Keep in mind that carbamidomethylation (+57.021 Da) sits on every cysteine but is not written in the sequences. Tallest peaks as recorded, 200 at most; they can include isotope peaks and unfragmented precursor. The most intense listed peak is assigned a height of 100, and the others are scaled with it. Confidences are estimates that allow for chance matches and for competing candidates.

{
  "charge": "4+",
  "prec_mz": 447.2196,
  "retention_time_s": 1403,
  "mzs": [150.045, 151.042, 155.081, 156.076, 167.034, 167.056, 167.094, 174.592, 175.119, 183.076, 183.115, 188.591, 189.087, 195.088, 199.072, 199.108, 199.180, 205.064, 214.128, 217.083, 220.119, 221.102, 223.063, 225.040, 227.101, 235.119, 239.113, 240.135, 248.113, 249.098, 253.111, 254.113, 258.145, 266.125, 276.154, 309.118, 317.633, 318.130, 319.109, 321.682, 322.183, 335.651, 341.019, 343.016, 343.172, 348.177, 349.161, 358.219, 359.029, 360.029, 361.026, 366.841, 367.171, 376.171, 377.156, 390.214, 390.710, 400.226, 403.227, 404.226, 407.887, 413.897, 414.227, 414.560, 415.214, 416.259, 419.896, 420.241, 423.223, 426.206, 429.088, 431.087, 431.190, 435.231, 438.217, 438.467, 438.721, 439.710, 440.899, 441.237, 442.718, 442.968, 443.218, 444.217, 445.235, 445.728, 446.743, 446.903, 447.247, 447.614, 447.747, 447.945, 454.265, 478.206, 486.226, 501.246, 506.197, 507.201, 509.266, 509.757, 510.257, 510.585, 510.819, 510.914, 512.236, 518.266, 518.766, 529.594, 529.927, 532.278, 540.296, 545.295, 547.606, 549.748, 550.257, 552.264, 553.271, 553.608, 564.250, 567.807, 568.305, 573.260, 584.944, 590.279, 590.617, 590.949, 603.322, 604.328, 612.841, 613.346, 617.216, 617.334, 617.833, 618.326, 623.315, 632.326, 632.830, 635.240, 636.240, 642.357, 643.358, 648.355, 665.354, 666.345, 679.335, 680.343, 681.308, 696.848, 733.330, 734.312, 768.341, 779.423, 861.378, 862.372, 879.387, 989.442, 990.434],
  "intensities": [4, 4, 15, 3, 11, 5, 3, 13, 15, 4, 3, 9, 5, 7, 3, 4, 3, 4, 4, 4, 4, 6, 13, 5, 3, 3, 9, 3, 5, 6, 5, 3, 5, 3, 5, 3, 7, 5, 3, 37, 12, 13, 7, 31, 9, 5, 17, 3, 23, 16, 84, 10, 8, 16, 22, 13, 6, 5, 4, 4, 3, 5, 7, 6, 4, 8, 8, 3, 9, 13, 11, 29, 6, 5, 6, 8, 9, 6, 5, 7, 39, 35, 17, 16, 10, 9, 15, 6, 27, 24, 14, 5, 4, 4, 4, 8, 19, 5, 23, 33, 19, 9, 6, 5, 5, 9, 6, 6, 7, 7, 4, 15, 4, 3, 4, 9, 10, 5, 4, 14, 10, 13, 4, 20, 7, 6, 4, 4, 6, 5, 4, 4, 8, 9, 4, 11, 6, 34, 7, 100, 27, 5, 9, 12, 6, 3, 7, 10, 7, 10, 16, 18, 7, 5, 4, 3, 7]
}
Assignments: 175.119 = y1 +R | 416.259 = y3 +QL | 545.295 = y4 +E | 642.357 = y5 +P | 321.682 = y5++ | 779.423 = y6 +H | 390.214 = y6++ | 518.266 = y8++ +QQ | 567.807 = y9++ +V | 632.326 = y10++ +E | 696.848 = y11++ +E | 510.585 = y12+++ +H | 529.594 = y13+++ +G | 553.271 = y14+++ +A | 376.171 = b7++ | 879.387 = b8 +Q | 445.235 = y7-H2O++ | 509.266 = y8-H2O++ | 509.757 = y8-NH3++ | 623.315 = y10-H2O++ | 183.076 = b2-NH3 | 239.113 = b3-H2O | 377.156 = b4-NH3 | 188.591 = b4-H2O++ | 506.197 = b5-NH3 | 253.111 = b5-H2O++ | 635.240 = b6-NH3 | 317.633 = b6-H2O++ | 318.130 = b6-NH3++ | 733.330 = b7-H2O | 734.312 = b7-NH3 | 367.171 = b7-H2O++ | 861.378 = b8-H2O | 431.190 = b8-H2O++ | 989.442 = b9-H2O | 990.434 = b9-NH3 | 564.250 = b10-NH3++ | 442.718 = precursor-H2O++++ | 442.968 = precursor-NH3++++ | 167.094 = internal GH-CO | 195.088 = internal GH | 199.108 = internal PE-CO | 227.101 = internal PE | 235.119 = internal HP | 266.125 = internal QH | 322.183 = y5++ isotope | 443.218 = precursor-NH3++++ isotope | 507.201 = b5-NH3 isotope | 510.257 = y8-NH3++ isotope | 518.766 = y8++ isotope | 529.927 = y13+++ isotope | 553.608 = y14+++ isotope | 568.305 = y9++ isotope | 632.830 = y10++ isotope | 636.240 = b6-NH3 isotope | 643.358 = y5 isotope
Proposed peptides: {"QAGHEEVQQHPEQLR": "99%"}
Chemical formula: C74H116N26O26 | Bond coverage: 13 of 14 | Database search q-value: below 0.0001 | From protein: Golgi integral membrane protein 4 (Golim4, G3HQ97) | Precursor neutral mass: 1784.849 Da | Residues whose order the peaks leave open: Q13-L14
Further peaks fit a co-eluting peptide: RGETESEEFEK/3 at m/z 447.54, with 214.128 = b2 | 276.154 = y2 | 343.172 = b3 | 423.223 = y3 | 444.217 = b4 | 552.264 = y4 | 573.260 = b5 | 681.308 = y5 | 768.341 = y6

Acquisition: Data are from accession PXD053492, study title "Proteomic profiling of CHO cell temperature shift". This sample is of Cricetulus griseus origin. Sample conditions: strain: CHO-K1 (monoclonal antibody producing); material: cells; medium: SFM-II; treatment: 37 °C (no shift). Digestion: trypsin. Recorded with HCD fragmentation (instrument: Orbitrap Eclipse).